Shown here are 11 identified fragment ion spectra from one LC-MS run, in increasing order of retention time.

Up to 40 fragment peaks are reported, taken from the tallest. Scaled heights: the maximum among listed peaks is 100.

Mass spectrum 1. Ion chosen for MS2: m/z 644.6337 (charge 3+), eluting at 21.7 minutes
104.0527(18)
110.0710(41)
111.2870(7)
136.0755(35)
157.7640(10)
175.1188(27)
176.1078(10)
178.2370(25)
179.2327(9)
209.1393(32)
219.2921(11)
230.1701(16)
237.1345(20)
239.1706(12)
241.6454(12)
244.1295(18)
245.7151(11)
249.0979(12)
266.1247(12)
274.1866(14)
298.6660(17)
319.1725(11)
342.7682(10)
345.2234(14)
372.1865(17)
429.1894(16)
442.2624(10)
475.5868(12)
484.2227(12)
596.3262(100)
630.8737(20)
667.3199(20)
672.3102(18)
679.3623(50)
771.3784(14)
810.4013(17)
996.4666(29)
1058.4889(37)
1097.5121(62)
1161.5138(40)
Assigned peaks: imm. M 104.0527 | imm. H 110.0710 | imm. Y 136.0755 | y1 175.1188 | internal HV-28 209.1393 | internal HV 237.1345 | y4^2 241.6454 | b3 244.1295 | internal QH 266.1247 | y2 274.1866 | y6^2 298.6660 | y3 345.2234 | y7^2 372.1865 | y8-17^2 429.1894 | y6 596.3262 | b6 672.3102 | y7-64 679.3623 | b7 771.3784 | y8-64 810.4013 | y10-64 996.4666 | b10 1058.4889 | y11-64 1097.5121 | y11 1161.5138
ID: SGVYQHVTGEMM(ox)GGHAVR (prob. 0.85); or SGVYQHVTGEM(ox)MGGHAVR (prob. 0.15)
The peaks do not settle the modification site.
Mass error: +0.8 ppm
Intensity explained: 75%
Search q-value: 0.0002

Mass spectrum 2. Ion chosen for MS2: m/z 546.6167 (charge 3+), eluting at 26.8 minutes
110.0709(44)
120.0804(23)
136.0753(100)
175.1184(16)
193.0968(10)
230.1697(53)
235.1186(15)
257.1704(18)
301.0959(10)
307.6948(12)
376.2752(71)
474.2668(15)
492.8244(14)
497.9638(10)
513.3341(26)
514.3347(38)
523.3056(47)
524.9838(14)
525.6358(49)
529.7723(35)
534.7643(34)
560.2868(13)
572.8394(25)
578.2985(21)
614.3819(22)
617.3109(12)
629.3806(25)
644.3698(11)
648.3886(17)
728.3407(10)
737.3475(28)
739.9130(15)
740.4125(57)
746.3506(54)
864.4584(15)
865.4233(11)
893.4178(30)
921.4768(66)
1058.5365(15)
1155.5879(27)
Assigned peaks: imm. H 110.0709 | imm. F 120.0804 | tag ion 230.1697 | y2^2 257.1704 | y3^2 307.6948 | y1 376.2752 | y2 513.3341 | b3 560.2868 | y3 614.3819 | b4 617.3109 | b5-18 728.3407 | b5 746.3506 | a6 865.4233 | b6 893.4178
ID: (tmt)-SQN(deam)GEFMTHK(tmt) (prob. 0.95)
Mass error: -0.1 ppm
Intensity explained: 35%

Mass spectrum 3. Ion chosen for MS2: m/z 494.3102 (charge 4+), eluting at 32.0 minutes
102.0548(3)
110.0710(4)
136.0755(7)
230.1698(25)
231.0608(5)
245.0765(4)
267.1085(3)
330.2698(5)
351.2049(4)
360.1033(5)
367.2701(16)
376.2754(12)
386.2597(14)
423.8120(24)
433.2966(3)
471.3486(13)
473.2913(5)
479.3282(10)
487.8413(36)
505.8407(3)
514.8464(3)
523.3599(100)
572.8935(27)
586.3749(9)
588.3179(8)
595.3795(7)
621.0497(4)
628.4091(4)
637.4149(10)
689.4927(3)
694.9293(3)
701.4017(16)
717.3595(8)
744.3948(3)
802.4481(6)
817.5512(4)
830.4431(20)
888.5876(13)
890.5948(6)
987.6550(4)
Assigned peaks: imm. E 102.0548 | tag ion 230.1698 | internal DD 231.0608 | internal DE 245.0765 | b4^2 351.2049 | internal DDE 360.1033 | y2^2 367.2701 | y1 376.2754 | y3^2 423.8120 | b2 471.3486 | internal K(tmt)D 473.2913 | y4-17^2 479.3282 | y4^2 487.8413 | y5-17^2 514.8464 | y5^2 523.3599 | y6^2 572.8935 | b3 586.3749 | internal K(tmt)DD 588.3179 | y10^3 621.0497 | y7-18^2 628.4091 | y7^2 637.4149 | y8^2 694.9293 | b4 701.4017 | internal K(tmt)DDE 717.3595 | a5 802.4481 | b5 830.4431
ID: LK(tmt)DDEVAQLK(tmt)K(tmt) (prob. 0.99)
Mass error: -0.6 ppm
Intensity explained: 83%
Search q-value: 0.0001

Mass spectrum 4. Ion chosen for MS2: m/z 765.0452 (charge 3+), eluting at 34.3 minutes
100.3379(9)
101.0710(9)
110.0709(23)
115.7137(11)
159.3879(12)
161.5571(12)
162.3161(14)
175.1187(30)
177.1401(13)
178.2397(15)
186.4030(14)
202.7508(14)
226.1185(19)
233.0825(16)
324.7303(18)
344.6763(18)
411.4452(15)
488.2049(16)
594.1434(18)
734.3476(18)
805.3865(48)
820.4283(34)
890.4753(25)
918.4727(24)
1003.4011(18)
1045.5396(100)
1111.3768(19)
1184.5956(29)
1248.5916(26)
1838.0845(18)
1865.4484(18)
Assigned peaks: imm. Q 101.0710 | y1 175.1187 | internal PQ 226.1185 | b6 734.3476 | b7 805.3865 | y6 820.4283 | a8 890.4753 | b8 918.4727 | y8 1045.5396 | b11-64 1184.5956 | b11 1248.5916
ID: VRETM(ox)TALQSDPQQQELFR (prob. 0.90)
Mass error: -1.3 ppm
Intensity explained: 54%
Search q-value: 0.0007

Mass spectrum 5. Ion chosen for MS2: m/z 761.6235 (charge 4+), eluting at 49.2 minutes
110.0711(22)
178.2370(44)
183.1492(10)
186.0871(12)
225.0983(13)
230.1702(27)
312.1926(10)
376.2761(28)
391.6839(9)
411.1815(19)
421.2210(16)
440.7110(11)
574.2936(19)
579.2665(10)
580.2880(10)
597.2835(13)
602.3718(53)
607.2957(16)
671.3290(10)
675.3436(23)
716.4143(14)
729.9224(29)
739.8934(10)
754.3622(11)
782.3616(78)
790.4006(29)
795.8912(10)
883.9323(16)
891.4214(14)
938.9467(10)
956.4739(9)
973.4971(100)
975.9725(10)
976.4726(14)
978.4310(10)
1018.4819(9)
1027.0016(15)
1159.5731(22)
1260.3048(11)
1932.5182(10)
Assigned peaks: imm. H 110.0711 | internal GQ 186.0871 | internal HS 225.0983 | tag ion 230.1702 | internal PLT 312.1926 | y1 376.2761 | b7^2 391.6839 | b3 411.1815 | internal PVSH 421.2210 | b5-18 579.2665 | y7^2 580.2880 | b5 597.2835 | y3 602.3718 | internal PVSHW 607.2957 | y4 716.4143 | a7 754.3622 | b7 782.3616 | y11^2 790.4006 | y14-17^2 938.9467 | y6-17 956.4739 | y6 973.4971 | y15^2 975.9725 | y15^2 iso1 976.4726 | y7 1159.5731
ID: C(cam)LHSVGQPLTGQGEPVSHWPC(cam)NPEK(tmt) (prob. 0.90)
Mass error: +0.2 ppm
Intensity explained: 69%
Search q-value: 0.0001

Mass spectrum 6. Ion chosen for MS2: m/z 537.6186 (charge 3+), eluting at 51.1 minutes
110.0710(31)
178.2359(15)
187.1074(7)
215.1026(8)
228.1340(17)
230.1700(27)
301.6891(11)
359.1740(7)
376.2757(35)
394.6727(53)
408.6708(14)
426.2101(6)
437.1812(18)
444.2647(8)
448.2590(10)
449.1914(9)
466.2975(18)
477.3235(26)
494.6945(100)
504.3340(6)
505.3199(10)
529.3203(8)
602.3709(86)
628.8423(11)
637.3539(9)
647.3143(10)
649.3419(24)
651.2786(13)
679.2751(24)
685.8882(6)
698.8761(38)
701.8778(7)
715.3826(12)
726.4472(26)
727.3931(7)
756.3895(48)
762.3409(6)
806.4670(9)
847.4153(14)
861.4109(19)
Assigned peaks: a2 187.1074 | b2 215.1026 | tag ion 230.1700 | y1 376.2757 | y2 477.3235 | y3 637.3539 | y8^2 649.3419 | y9^2 698.8761 | y10^2 756.3895 | b7 861.4109
ID: VDVFREDLC(cam)TK(tmt) (prob. 0.99)
Mass error: +0.2 ppm
Intensity explained: 30%
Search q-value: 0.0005

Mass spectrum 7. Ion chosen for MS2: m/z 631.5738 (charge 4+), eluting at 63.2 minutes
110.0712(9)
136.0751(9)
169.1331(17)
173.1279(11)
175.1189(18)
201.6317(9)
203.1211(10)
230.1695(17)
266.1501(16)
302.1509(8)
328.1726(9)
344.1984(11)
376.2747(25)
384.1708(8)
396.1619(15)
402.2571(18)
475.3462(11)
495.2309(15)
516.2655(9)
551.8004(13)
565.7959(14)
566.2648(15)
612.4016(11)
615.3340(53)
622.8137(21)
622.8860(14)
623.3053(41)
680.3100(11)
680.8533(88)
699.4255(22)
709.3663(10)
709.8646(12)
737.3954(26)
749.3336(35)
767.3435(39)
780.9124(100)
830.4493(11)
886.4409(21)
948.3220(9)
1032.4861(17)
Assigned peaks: imm. H 110.0712 | y1 175.1189 | y3^2 201.6317 | y6^2 344.1984 | b8^2 384.1708 | b4 396.1619 | y3 402.2571 | b5 495.2309 | y9^2 516.2655 | y10^2 565.7959 | b6 566.2648 | y11^2 615.3340 | b7 680.3100 | y12^2 680.8533 | y13^2 737.3954 | b8-18 749.3336 | b8 767.3435 | y14^2 780.9124 | y15^2 830.4493 | y8-17 886.4409 | b11-18 1032.4861
ID: NGSHVANSPVSIMVVQSEIGDARR (prob. 0.99)
Mass error: +0.0 ppm
Intensity explained: 65%
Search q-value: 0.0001

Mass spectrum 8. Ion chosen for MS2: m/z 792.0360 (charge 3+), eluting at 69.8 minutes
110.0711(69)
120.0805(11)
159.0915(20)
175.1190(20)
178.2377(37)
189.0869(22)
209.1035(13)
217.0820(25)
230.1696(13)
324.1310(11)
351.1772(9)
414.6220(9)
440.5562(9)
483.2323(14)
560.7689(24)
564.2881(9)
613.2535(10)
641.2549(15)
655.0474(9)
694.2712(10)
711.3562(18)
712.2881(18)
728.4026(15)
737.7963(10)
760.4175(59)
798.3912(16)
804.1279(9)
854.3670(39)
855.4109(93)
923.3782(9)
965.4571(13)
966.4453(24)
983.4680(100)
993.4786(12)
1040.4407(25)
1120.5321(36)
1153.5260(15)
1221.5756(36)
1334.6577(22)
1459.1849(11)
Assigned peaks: imm. H 110.0711 | imm. F 120.0805 | imm. W 159.0915 | y1 175.1190 | a2 189.0869 | internal HA 209.1035 | b2 217.0820 | internal ADH 324.1310 | internal HAAA 351.1772 | y9-18^2 483.2323 | y10^2 560.7689 | y5 564.2881 | a6 613.2535 | b6 641.2549 | b7-18 694.2712 | y6 711.3562 | b7 712.2881 | y7 798.3912 | b9 854.3670 | y8 855.4109 | y9-18 965.4571 | y9-17 966.4453 | y9 983.4680 | y18^2 993.4786 | b10 1040.4407 | y10 1120.5321 | b11 1153.5260 | y11 1221.5756 | y12 1334.6577
ID: SETADHAAAWLTHQGSFQGGFR (prob. 0.99)
Mass error: -1.0 ppm
Intensity explained: 80%
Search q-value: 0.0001

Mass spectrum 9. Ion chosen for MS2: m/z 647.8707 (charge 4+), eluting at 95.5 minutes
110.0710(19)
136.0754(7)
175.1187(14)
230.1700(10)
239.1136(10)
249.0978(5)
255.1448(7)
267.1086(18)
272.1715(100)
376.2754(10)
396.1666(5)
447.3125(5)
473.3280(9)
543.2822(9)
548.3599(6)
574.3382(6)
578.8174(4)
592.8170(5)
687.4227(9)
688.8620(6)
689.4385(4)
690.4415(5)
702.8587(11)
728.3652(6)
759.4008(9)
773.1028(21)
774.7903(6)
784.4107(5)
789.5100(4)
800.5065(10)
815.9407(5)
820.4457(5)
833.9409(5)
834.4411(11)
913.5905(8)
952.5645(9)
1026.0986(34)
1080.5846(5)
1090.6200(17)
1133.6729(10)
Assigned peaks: imm. H 110.0710 | imm. Y 136.0754 | y1 175.1187 | tag ion 230.1700 | a2 239.1136 | b2-18 249.0978 | y2-17 255.1448 | b2 267.1086 | y2 272.1715 | b3-18 396.1666 | b7^2 543.2822 | internal TK(tmt)D 574.3382 | b8^2 592.8170 | internal LTK(tmt)D 687.4227 | b10^2 702.8587 | b11^2 759.4008 | b16^3 773.1028 | y16^3 774.7903 | b12^2 815.9407
ID: HEFGK(tmt)EQVGYLLLTK(tmt)DPR (prob. 0.90)
Mass error: +0.3 ppm
Intensity explained: 61%
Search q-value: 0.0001

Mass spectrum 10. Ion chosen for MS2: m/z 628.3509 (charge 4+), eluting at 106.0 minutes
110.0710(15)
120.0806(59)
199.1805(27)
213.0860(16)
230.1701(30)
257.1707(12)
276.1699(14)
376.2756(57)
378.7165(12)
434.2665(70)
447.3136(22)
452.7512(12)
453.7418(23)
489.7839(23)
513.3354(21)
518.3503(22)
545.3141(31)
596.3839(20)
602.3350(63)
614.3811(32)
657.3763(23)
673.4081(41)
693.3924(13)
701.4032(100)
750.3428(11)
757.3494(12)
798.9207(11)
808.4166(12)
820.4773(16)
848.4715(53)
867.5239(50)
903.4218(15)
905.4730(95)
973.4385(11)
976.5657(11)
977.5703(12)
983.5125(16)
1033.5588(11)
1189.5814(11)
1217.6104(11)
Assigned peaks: imm. H 110.0710 | imm. F 120.0806 | a2 199.1805 | tag ion 230.1701 | y2^2 257.1707 | y1 376.2756 | y6^2 434.2665 | y7-18^2 489.7839 | y2 513.3354 | y3 614.3811 | y6 867.5239 | b8 983.5125 | b10 1217.6104
ID: ILELNREDFSVVVEPGVTHK(tmt) (prob. 0.90)
Mass error: +0.1 ppm
Intensity explained: 38%
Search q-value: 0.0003

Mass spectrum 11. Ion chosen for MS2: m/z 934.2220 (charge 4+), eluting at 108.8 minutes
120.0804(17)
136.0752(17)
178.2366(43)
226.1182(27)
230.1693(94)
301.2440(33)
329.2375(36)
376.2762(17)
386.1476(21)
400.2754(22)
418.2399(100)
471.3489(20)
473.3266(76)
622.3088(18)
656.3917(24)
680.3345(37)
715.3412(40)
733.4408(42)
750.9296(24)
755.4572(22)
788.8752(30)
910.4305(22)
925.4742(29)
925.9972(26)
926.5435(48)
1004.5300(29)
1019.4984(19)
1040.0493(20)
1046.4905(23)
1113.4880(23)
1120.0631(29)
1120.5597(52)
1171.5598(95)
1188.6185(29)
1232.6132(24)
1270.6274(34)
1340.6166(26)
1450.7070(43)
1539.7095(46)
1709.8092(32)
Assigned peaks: imm. F 120.0804 | imm. Y 136.0752 | tag ion 230.1693 | y1 376.2762 | internal PQC(cam) 386.1476 | b2 471.3489 | y2 473.3266 | b4 733.4408 | y9^2 750.9296 | y6 926.5435 | y14^2 1004.5300 | y15^2 1040.0493 | y16^2 1120.0631 | y16^2 iso1 1120.5597 | b7 1171.5598 | y18^2 1232.6132 | b8 1270.6274
ID: K(tmt)LFDYC(cam)DVPQC(cam)ASASFDC(cam)GK(tmt)PQVEPK(tmt) (prob. 0.90)
Mass error: +0.8 ppm
Intensity explained: 47%
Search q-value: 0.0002

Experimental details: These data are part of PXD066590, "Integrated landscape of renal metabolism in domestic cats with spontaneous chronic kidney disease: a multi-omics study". The biological source of the sample is Felis catus. The sample: material: kidney medulla. Protease used: trypsin. Acquisition was done on Orbitrap Fusion Lumos.